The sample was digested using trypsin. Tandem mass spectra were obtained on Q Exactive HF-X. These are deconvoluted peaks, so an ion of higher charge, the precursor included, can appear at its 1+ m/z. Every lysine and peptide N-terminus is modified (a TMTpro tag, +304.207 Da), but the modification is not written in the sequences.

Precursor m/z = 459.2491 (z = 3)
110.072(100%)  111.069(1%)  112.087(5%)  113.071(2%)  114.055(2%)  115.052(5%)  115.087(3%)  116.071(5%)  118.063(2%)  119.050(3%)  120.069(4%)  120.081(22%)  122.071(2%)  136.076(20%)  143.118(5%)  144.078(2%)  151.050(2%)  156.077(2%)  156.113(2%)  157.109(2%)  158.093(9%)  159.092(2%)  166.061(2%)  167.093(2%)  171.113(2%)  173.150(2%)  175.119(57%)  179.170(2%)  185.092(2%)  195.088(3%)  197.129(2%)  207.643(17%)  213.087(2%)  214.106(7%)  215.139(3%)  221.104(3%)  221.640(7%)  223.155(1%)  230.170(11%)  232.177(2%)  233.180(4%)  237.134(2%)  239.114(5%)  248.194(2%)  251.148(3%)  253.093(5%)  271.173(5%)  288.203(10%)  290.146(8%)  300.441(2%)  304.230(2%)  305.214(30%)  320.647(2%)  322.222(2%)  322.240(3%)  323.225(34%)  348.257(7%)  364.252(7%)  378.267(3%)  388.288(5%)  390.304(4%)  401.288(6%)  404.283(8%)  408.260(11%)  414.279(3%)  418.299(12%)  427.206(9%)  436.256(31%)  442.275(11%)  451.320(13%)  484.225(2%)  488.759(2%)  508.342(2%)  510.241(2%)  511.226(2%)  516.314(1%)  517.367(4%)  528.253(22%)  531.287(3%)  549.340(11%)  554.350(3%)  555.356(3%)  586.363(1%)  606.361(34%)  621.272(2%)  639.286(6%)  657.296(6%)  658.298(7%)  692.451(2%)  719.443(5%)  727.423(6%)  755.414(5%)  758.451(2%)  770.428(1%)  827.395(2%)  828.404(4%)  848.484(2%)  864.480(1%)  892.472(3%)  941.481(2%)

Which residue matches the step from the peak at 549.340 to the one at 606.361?
They sit 57.021 apart, and that matches glycine (G) (residue mass 57.021).

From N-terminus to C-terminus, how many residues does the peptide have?
A total of 9 residues.

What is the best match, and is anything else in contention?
{"MLGLETHDR": 0.99}

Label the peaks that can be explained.
imm H: 110.07
imm R-NH3: 112.09
internal-LG-CO: 143.12
y1-H2O: 157.11
y1-NH3: 158.09
internal-LG: 171.11
y1: 175.12
y3²⁺: 214.11
internal-TH-H2O: 221.10
internal-TH: 239.11
internal-HD: 253.09
y2: 290.15
cleaved tag: 305.21
a1: 408.26
y3: 427.21
b1: 436.26
y4-H2O: 510.24
y4-NH3: 511.23
y4: 528.25
b2: 549.34
b3: 606.36
y5-H2O: 639.29
y5: 657.30
b4: 719.44
y7: 827.40
b5: 848.48

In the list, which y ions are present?
y1, y2, y3, y4, y5 and y7.

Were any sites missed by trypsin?
Zero missed sites.

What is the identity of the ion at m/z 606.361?
m/z 606.361 is due to b3, that is, the first 3 residues (MLG), charge 1+.